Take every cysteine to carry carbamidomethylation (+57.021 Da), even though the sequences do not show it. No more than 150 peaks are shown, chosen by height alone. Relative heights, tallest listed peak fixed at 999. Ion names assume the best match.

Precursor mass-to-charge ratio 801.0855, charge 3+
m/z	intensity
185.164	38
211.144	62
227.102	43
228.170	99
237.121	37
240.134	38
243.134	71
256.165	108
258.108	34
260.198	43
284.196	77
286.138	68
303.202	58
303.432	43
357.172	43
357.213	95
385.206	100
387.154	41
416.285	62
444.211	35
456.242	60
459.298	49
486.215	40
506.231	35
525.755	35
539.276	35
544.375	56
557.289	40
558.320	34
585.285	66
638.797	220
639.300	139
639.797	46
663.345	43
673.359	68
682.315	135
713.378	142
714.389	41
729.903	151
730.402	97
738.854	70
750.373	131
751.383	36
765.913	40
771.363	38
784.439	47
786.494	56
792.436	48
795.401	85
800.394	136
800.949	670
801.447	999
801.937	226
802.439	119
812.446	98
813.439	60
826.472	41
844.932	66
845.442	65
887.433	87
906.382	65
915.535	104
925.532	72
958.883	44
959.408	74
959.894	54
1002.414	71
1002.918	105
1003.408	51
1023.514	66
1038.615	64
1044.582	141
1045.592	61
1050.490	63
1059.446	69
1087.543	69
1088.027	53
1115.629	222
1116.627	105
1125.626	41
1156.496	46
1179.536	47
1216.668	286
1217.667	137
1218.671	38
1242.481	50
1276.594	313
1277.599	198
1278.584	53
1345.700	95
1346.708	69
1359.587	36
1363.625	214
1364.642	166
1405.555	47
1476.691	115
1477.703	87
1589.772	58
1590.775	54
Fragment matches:
* 260.198 = y_2
* 663.345 = y_7
* 750.373 = y_8
* 887.433 = y_9
* 1050.490 = y_10
* 525.755 = y_10++
* 1179.536 = y_11
* 1276.594 = y_12
* 638.797 = y_12++
* 1363.625 = y_13
* 682.315 = y_13++
* 1476.691 = y_14
* 738.854 = y_14++
* 1589.772 = y_15
* 795.401 = y_15++
* 844.932 = y_16++
* 1087.543 = y_21++
* 228.170 = b_2
* 357.213 = b_3
* 713.378 = b_7
* 812.446 = b_8
* 925.532 = b_9
* 1038.615 = b_10
* 1125.626 = b_11
* 211.144 = b_2-NH3
* 227.102 = int(PE)
* 258.108 = int(ADA)
* 286.138 = int(DAV)
* 357.172 = int(ADAV)
* 385.206 = int(DAVV)
* 639.300 = y_12++ isotope
* 639.797 = y_12++ 2nd isotope
* 751.383 = y_8 isotope
* 1277.599 = y_12 isotope
* 1477.703 = y_14 isotope
* 1590.775 = y_15 isotope
Sequence: VKEADAVVLLSPEYHSGMSGALK
ID confidence: high
Chemical formula: C106H173N27O34S
Error: -0.5 ppm
Cleavages seen: 13 of 22
Neutral mass: 2400.235 Da
Stretches of unproven order: V1-K2, A4-V7, G17-A21, L22-K23

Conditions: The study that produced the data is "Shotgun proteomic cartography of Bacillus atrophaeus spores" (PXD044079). The sample analysed here came from Bacillus atrophaeus ATCC 9372. The sample: strain: ATCC 9372; material: spores; extract: SDS-PAGE single band, trypsin digest. Digested with trypsin. MS instrument: Q Exactive HF.